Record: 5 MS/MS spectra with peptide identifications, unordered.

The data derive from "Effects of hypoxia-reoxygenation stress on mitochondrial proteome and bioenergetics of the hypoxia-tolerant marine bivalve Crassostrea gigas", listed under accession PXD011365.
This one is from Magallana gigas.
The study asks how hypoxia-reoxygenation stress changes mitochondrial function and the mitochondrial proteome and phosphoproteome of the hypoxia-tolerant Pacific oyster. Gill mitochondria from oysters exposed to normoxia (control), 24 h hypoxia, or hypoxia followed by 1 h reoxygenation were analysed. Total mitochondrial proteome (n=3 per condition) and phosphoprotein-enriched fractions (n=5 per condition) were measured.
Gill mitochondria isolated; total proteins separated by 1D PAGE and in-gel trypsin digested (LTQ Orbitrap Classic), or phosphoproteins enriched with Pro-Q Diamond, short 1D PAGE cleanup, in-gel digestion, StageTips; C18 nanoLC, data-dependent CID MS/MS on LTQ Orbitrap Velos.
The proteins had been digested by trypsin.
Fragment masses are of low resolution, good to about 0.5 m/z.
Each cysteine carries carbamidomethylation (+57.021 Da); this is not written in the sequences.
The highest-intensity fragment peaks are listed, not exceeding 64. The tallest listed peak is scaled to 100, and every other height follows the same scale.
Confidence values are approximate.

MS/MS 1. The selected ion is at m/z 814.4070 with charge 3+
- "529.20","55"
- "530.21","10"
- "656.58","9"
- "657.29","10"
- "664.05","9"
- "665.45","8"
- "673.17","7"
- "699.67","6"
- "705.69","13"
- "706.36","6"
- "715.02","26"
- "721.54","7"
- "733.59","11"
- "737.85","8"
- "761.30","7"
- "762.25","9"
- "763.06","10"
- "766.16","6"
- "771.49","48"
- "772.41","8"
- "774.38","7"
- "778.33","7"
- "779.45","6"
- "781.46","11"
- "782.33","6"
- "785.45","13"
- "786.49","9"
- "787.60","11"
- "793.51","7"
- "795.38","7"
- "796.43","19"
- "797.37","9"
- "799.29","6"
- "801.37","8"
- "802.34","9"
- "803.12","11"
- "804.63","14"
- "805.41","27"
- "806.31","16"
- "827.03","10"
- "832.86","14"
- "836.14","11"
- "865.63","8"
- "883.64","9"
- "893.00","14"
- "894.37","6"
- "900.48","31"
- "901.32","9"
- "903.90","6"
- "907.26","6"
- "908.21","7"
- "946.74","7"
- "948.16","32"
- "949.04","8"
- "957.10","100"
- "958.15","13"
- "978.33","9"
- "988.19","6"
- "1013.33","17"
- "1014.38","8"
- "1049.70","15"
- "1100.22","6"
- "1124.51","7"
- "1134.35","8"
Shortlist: {"ELTPPRQDTFSGVLENQPQER": "90%"}
Modified residues: none
Calculated monoisotopic mass: 2440.1983 Da
Share of listed intensity explained: 55%
Protein: LIM domain and actin-binding protein 1 (CGI_10012729, K1QT91)
Species: Magallana gigas
Order taken from the database: E1-L2, P4-G12, P18-E20
Fragment annotation:
- "529.20","55" "y_4"
- "530.21","10" "y_4 M+1"
- "656.58","9" "?"
- "657.29","10" "y_5"
- "664.05","9" "?"
- "665.45","8" "b_12++"
- "673.17","7" "?"
- "699.67","6" "?"
- "705.69","13" "?"
- "706.36","6" "?"
- "715.02","26" "b_13++"
- "721.54","7" "?"
- "733.59","11" "?"
- "737.85","8" "?"
- "761.30","7" "?"
- "762.25","9" "?"
- "763.06","10" "?"
- "766.16","6" "?"
- "771.49","48" "y_6 or b_14++"
- "772.41","8" "?"
- "774.38","7" "?"
- "778.33","7" "?"
- "779.45","6" "?"
- "781.46","11" "?"
- "782.33","6" "?"
- "785.45","13" "?"
- "786.49","9" "?"
- "787.60","11" "?"
- "793.51","7" "?"
- "795.38","7" "?"
- "796.43","19" "?"
- "797.37","9" "?"
- "799.29","6" "?"
- "801.37","8" "?"
- "802.34","9" "?"
- "803.12","11" "?"
- "804.63","14" "?"
- "805.41","27" "b_7-NH3"
- "806.31","16" "b_7-NH3 M+1"
- "827.03","10" "b_15-H2O++"
- "832.86","14" "?"
- "836.14","11" "b_15++"
- "865.63","8" "?"
- "883.64","9" "?"
- "893.00","14" "b_16++"
- "894.37","6" "?"
- "900.48","31" "y_7"
- "901.32","9" "y_7 M+1"
- "903.90","6" "?"
- "907.26","6" "?"
- "908.21","7" "?"
- "946.74","7" "?"
- "948.16","32" "b_17-H2O++"
- "949.04","8" "?"
- "957.10","100" "b_17++"
- "958.15","13" "?"
- "978.33","9" "?"
- "988.19","6" "?"
- "1013.33","17" "y_8"
- "1014.38","8" "y_8 M+1"
- "1049.70","15" "y_18++"
- "1100.22","6" "y_19++"
- "1124.51","7" "?"
- "1134.35","8" "b_20++"

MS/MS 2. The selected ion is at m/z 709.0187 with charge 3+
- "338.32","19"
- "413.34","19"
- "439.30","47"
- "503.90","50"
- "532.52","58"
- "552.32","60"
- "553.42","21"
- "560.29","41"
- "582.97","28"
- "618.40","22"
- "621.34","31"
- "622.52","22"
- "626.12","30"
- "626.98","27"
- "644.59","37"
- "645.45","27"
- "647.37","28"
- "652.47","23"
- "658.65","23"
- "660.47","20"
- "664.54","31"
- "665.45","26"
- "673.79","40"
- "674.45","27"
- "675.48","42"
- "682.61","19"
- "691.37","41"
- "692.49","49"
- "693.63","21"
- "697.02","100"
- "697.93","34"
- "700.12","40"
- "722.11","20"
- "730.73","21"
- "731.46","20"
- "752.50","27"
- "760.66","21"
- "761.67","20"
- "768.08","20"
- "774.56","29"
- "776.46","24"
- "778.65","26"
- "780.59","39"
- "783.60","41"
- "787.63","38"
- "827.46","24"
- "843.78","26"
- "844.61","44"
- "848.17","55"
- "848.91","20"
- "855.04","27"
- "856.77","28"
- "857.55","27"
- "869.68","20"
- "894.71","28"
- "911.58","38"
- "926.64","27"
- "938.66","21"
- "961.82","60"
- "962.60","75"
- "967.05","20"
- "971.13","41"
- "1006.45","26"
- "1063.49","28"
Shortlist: {"AIDIFSENATGPEDLLTYR": "99%"}
Modified residues: none
Calculated monoisotopic mass: 2124.0375 Da
Share of listed intensity explained: 39%
Order taken from the database: A1-I2, D3-I4, P12-E13, D14-L15, Y18-R19
Fragment annotation:
- "338.32","19" "y_2"
- "413.34","19" "b_4"
- "439.30","47" "y_3"
- "503.90","50" "y_8++"
- "532.52","58" "y_9++"
- "552.32","60" "y_4"
- "553.42","21" "y_4 M+1"
- "560.29","41" "b_5 or b_11++"
- "582.97","28" "y_10++"
- "618.40","22" "y_11++"
- "621.34","31" "?"
- "622.52","22" "?"
- "626.12","30" "?"
- "626.98","27" "?"
- "644.59","37" "?"
- "645.45","27" "?"
- "647.37","28" "b_6"
- "652.47","23" "?"
- "658.65","23" "?"
- "660.47","20" "?"
- "664.54","31" "b_13-H2O++"
- "665.45","26" "?"
- "673.79","40" "b_13++"
- "674.45","27" "?"
- "675.48","42" "y_12++"
- "682.61","19" "?"
- "691.37","41" "?"
- "692.49","49" "?"
- "693.63","21" "?"
- "697.02","100" "?"
- "697.93","34" "?"
- "700.12","40" "?"
- "722.11","20" "b_14-H2O++"
- "730.73","21" "?"
- "731.46","20" "?"
- "752.50","27" "?"
- "760.66","21" "?"
- "761.67","20" "?"
- "768.08","20" "?"
- "774.56","29" "?"
- "776.46","24" "b_7"
- "778.65","26" "b_15-H2O++"
- "780.59","39" "y_6"
- "783.60","41" "y_14++"
- "787.63","38" "b_15++"
- "827.46","24" "?"
- "843.78","26" "?"
- "844.61","44" "?"
- "848.17","55" "?"
- "848.91","20" "?"
- "855.04","27" "?"
- "856.77","28" "?"
- "857.55","27" "?"
- "869.68","20" "?"
- "894.71","28" "b_17++"
- "911.58","38" "?"
- "926.64","27" "?"
- "938.66","21" "?"
- "961.82","60" "?"
- "962.60","75" "?"
- "967.05","20" "?"
- "971.13","41" "y_17++"
- "1006.45","26" "y_8"
- "1063.49","28" "y_9"

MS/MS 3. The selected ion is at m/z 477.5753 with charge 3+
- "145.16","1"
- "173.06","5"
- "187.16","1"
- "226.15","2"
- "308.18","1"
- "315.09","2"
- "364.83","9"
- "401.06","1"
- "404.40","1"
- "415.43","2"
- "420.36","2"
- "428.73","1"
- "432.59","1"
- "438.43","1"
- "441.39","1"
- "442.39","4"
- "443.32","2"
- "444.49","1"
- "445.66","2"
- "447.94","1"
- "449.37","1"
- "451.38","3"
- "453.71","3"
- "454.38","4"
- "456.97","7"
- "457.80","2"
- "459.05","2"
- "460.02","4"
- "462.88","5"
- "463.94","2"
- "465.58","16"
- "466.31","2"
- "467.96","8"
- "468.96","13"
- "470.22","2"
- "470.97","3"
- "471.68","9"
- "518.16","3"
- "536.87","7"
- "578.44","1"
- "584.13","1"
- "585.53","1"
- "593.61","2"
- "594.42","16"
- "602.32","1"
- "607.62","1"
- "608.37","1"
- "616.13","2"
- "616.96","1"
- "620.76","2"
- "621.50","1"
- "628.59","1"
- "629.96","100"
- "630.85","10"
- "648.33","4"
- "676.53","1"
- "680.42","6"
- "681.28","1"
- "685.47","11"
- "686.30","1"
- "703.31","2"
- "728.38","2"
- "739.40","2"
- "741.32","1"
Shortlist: {"ATADDKTPLDQQK": "99%"}
Modified residues: none
Calculated monoisotopic mass: 1429.7049 Da
Share of listed intensity explained: 51%
Order taken from the database: D5-T7, P8-L9, D10-K13
Fragment annotation:
- "145.16","1" "?"
- "173.06","5" "b_2"
- "187.16","1" "?"
- "226.15","2" "?"
- "308.18","1" "?"
- "315.09","2" "?"
- "364.83","9" "y_6++"
- "401.06","1" "?"
- "404.40","1" "?"
- "415.43","2" "?"
- "420.36","2" "?"
- "428.73","1" "?"
- "432.59","1" "?"
- "438.43","1" "?"
- "441.39","1" "?"
- "442.39","4" "?"
- "443.32","2" "?"
- "444.49","1" "?"
- "445.66","2" "?"
- "447.94","1" "?"
- "449.37","1" "?"
- "451.38","3" "?"
- "453.71","3" "?"
- "454.38","4" "?"
- "456.97","7" "?"
- "457.80","2" "?"
- "459.05","2" "?"
- "460.02","4" "?"
- "462.88","5" "?"
- "463.94","2" "?"
- "465.58","16" "?"
- "466.31","2" "?"
- "467.96","8" "?"
- "468.96","13" "?"
- "470.22","2" "?"
- "470.97","3" "?"
- "471.68","9" "precursor-H2O+++"
- "518.16","3" "y_4"
- "536.87","7" "y_9++"
- "578.44","1" "?"
- "584.13","1" "?"
- "585.53","1" "?"
- "593.61","2" "?"
- "594.42","16" "y_10++"
- "602.32","1" "?"
- "607.62","1" "?"
- "608.37","1" "?"
- "616.13","2" "?"
- "616.96","1" "?"
- "620.76","2" "?"
- "621.50","1" "?"
- "628.59","1" "?"
- "629.96","100" "y_11++"
- "630.85","10" "?"
- "648.33","4" "?"
- "676.53","1" "?"
- "680.42","6" "y_12++"
- "681.28","1" "?"
- "685.47","11" "?"
- "686.30","1" "?"
- "703.31","2" "b_7"
- "728.38","2" "y_6"
- "739.40","2" "?"
- "741.32","1" "?"

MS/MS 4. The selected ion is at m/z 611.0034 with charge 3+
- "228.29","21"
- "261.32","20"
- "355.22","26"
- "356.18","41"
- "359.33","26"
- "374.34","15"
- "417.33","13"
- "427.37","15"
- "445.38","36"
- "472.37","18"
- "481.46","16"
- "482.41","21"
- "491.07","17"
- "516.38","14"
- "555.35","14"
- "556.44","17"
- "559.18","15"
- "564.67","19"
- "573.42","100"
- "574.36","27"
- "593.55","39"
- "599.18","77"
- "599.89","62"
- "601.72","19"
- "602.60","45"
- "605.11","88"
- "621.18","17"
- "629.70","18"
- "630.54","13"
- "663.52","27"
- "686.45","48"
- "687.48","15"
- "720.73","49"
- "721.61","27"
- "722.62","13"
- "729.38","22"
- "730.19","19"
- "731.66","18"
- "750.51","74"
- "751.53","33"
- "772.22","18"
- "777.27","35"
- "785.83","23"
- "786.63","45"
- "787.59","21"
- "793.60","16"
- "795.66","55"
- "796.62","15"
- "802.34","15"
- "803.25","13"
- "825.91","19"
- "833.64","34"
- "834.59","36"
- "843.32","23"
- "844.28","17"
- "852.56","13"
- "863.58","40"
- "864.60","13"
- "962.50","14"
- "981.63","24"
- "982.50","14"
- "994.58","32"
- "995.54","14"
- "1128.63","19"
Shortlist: {"QIQEKLEEFIQALNK": "99%"}
Modified residues: none
Calculated monoisotopic mass: 1829.9887 Da
Share of listed intensity explained: 35%
Order taken from the database: Q1-I2, E4-E7, N14-K15
Fragment annotation:
- "228.29","21" "?"
- "261.32","20" "y_2"
- "355.22","26" "?"
- "356.18","41" "y_3-H2O"
- "359.33","26" "?"
- "374.34","15" "y_3"
- "417.33","13" "y_7++"
- "427.37","15" "y_4-H2O"
- "445.38","36" "y_4"
- "472.37","18" "?"
- "481.46","16" "?"
- "482.41","21" "?"
- "491.07","17" "b_8-H2O++"
- "516.38","14" "?"
- "555.35","14" "y_5-H2O"
- "556.44","17" "y_5-NH3"
- "559.18","15" "?"
- "564.67","19" "?"
- "573.42","100" "y_5"
- "574.36","27" "y_5 M+1"
- "593.55","39" "?"
- "599.18","77" "?"
- "599.89","62" "?"
- "601.72","19" "?"
- "602.60","45" "?"
- "605.11","88" "precursor-H2O+++"
- "621.18","17" "?"
- "629.70","18" "?"
- "630.54","13" "?"
- "663.52","27" "?"
- "686.45","48" "y_6"
- "687.48","15" "y_6 M+1"
- "720.73","49" "?"
- "721.61","27" "?"
- "722.62","13" "?"
- "729.38","22" "b_12++"
- "730.19","19" "?"
- "731.66","18" "y_12++"
- "750.51","74" "?"
- "751.53","33" "?"
- "772.22","18" "?"
- "777.27","35" "?"
- "785.83","23" "?"
- "786.63","45" "?"
- "787.59","21" "?"
- "793.60","16" "?"
- "795.66","55" "y_13++"
- "796.62","15" "?"
- "802.34","15" "?"
- "803.25","13" "?"
- "825.91","19" "?"
- "833.64","34" "y_7"
- "834.59","36" "?"
- "843.32","23" "b_14++ or y_14-H2O++"
- "844.28","17" "?"
- "852.56","13" "?"
- "863.58","40" "?"
- "864.60","13" "?"
- "962.50","14" "y_8"
- "981.63","24" "?"
- "982.50","14" "?"
- "994.58","32" "?"
- "995.54","14" "?"
- "1128.63","19" "?"

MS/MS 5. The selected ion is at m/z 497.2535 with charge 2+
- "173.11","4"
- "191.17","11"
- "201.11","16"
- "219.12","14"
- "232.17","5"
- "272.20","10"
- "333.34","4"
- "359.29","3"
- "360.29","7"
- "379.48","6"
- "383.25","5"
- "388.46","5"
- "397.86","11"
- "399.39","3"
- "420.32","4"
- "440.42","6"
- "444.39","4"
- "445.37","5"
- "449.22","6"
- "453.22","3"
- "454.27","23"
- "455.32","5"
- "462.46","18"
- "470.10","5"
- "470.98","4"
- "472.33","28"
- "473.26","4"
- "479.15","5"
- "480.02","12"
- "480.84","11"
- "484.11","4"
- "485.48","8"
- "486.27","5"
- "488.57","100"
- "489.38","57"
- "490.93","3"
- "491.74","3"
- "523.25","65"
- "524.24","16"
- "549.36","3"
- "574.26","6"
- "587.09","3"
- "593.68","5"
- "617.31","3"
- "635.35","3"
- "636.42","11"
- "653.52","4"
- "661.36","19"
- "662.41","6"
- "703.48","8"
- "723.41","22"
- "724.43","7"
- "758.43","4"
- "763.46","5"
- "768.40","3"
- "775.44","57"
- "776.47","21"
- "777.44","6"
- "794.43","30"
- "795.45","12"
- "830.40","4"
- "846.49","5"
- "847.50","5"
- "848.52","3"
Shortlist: {"FANSENALK": "99%"}
Modified residues: none
Calculated monoisotopic mass: 992.4927 Da
Share of listed intensity explained: 37%
Order taken from the database: N6-K9
Fragment annotation:
- "173.11","4" "?"
- "191.17","11" "a_2"
- "201.11","16" "b_2-H2O"
- "219.12","14" "b_2"
- "232.17","5" "?"
- "272.20","10" "?"
- "333.34","4" "b_3"
- "359.29","3" "?"
- "360.29","7" "?"
- "379.48","6" "?"
- "383.25","5" "?"
- "388.46","5" "?"
- "397.86","11" "?"
- "399.39","3" "?"
- "420.32","4" "b_4"
- "440.42","6" "?"
- "444.39","4" "?"
- "445.37","5" "y_4"
- "449.22","6" "?"
- "453.22","3" "?"
- "454.27","23" "?"
- "455.32","5" "?"
- "462.46","18" "?"
- "470.10","5" "?"
- "470.98","4" "?"
- "472.33","28" "?"
- "473.26","4" "?"
- "479.15","5" "?"
- "480.02","12" "?"
- "480.84","11" "?"
- "484.11","4" "?"
- "485.48","8" "?"
- "486.27","5" "?"
- "488.57","100" "precursor-H2O++"
- "489.38","57" "?"
- "490.93","3" "?"
- "491.74","3" "?"
- "523.25","65" "?"
- "524.24","16" "?"
- "549.36","3" "b_5"
- "574.26","6" "y_5"
- "587.09","3" "?"
- "593.68","5" "?"
- "617.31","3" "?"
- "635.35","3" "?"
- "636.42","11" "?"
- "653.52","4" "?"
- "661.36","19" "y_6"
- "662.41","6" "y_6 M+1"
- "703.48","8" "?"
- "723.41","22" "?"
- "724.43","7" "?"
- "758.43","4" "y_7-NH3"
- "763.46","5" "?"
- "768.40","3" "?"
- "775.44","57" "y_7"
- "776.47","21" "y_7 M+1"
- "777.44","6" "?"
- "794.43","30" "?"
- "795.45","12" "?"
- "830.40","4" "b_8-NH3"
- "846.49","5" "y_8"
- "847.50","5" "?"
- "848.52","3" "?"